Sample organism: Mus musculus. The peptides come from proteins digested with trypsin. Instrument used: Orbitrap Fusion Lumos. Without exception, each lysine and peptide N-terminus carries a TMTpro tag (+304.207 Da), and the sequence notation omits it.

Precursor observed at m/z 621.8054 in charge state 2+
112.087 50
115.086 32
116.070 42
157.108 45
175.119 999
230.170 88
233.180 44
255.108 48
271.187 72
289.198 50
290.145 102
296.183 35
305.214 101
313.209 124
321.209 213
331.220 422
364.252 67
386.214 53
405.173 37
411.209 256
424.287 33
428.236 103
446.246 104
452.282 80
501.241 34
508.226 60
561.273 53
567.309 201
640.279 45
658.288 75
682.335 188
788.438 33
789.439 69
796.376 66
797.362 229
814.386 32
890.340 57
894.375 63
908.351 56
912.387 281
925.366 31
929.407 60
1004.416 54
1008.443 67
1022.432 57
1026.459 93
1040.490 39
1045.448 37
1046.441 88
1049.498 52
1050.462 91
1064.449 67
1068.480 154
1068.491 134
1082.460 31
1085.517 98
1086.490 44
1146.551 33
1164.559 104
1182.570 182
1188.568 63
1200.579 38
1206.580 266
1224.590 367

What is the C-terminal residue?
Residue: arginine (R).

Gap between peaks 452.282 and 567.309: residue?
The two peaks differ by 115.027; this matches aspartate (D), residue mass 115.027.

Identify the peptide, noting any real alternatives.
FDDDDRR
Confidence in the match: 0.99

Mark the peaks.
112.087 imm R-NH3
157.108 y_1-H2O
175.119 y_1
305.214 whole tag
313.209 y_2-H2O
331.220 y_2
424.287 a_1
428.236 y_3-H2O
446.246 y_3
452.282 b_1
561.273 y_4
567.309 b_2
658.288 y_5-H2O
682.335 b_3
797.362 b_4
894.375 b_5-H2O
912.387 b_5
1040.490 a_6
1068.491 b_6

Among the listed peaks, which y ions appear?
y1, y2, y3 and y4.

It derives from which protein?
Lupus La protein homolog (Ssb, P32067), residues 379 to 385.